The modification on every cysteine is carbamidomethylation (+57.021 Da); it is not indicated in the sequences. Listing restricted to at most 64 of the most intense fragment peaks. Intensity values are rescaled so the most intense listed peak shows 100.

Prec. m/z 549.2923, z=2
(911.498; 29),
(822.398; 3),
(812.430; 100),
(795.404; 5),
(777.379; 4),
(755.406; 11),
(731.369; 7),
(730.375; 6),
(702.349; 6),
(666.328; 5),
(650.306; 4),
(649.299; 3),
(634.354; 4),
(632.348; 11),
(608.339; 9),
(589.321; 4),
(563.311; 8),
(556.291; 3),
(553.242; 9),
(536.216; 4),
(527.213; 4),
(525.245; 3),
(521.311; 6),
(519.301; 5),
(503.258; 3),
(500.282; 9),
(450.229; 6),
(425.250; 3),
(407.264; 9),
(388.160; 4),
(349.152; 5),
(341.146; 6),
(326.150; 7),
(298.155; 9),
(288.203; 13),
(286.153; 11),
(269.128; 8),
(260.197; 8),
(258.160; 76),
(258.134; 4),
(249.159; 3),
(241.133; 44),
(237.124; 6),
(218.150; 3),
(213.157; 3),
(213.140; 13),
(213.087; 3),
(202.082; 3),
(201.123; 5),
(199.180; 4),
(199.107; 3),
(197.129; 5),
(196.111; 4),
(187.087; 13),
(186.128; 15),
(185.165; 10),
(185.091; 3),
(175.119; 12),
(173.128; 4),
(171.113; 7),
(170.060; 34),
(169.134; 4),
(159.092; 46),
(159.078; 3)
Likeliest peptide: WVGFSNFLK, firm, 99%
Formula: C55H76N12O12
Theoretical neutral mass: 1096.5706 Da
Precursor mass error: -0.5 ppm
Explained intensity: 47%
From protein: Xaa-pro dipeptidase (pepQ, O67493)
Protein's organism: Aquifex aeolicus
Peak identities: immonium W 159.092; int. SN 202.082; a2+ 258.160; y2+ 260.197; b2+ 286.153; int. FSN 349.152; y3+ 407.264; y4+ 521.311; y5+ 608.339; y6+ 755.406; y7-NH3+ 795.404; y7+ 812.430; y8+ 911.498

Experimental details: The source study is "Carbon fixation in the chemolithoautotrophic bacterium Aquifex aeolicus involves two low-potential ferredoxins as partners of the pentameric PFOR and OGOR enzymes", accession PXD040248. Derived from Aquifex aeolicus. Conditions of this sample: strain: VF5; material: cells; medium: SME mineral medium with H2/CO2 and thiosulfate; time: late exponential phase; extract: soluble fraction. Protein digestion was performed with trypsin. The instrument in this experiment was Q Exactive; ions were fragmented by HCD.